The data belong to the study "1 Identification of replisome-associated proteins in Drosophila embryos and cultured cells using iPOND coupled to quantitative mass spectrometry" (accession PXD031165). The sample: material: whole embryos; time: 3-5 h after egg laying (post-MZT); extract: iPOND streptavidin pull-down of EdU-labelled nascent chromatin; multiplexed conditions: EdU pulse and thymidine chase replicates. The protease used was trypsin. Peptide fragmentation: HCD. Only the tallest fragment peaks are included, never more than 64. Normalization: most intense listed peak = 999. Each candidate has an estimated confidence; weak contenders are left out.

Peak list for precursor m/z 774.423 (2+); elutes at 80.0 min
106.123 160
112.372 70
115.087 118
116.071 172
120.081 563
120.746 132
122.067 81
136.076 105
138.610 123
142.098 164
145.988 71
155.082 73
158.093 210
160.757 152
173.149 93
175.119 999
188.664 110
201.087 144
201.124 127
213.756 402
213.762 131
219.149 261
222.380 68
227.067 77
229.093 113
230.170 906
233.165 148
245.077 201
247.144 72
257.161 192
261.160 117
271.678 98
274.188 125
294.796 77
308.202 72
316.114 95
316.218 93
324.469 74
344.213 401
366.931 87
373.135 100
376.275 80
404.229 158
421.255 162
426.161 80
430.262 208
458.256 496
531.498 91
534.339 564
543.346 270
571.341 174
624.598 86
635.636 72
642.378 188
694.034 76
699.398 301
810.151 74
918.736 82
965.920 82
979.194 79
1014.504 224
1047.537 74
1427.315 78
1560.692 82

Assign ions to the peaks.
175.119 is y1; 230.170 is cleaved tag; 534.339 is y4; 120.081 is imm(F); 458.256 is b2; 344.213 is b1; 699.398 is b5; 543.346 is a3; 219.149 is int. FV-CO; 1014.504 is b8; 158.093 is y1-NH3; 430.262 is a2; 245.077 is int. ED; 257.161 is y2-NH3; 642.378 is b4; 571.341 is b3; 421.255 is y3; 404.229 is y3-NH3; 233.165 is int. LF-CO; 201.087 is int. AE; 274.188 is y2; 261.160 is int. LF; 373.135 is int. GAED; 316.114 is int. AED; 316.218 is a1; 227.067 is int. ED-H2O; 247.144 is int. FV

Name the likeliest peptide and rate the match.
[TMT6plex]-NNLAGAEDLFVR
Conf.: almost certain, 99%
Also possible: nothing close

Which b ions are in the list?
b1, b2, b3, b4, b5 and b8.

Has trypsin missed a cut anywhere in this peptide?
None.

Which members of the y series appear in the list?
y1, y2, y3 and y4.

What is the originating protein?
Clathrin heavy chain (Chc, P29742), residues 355 to 366.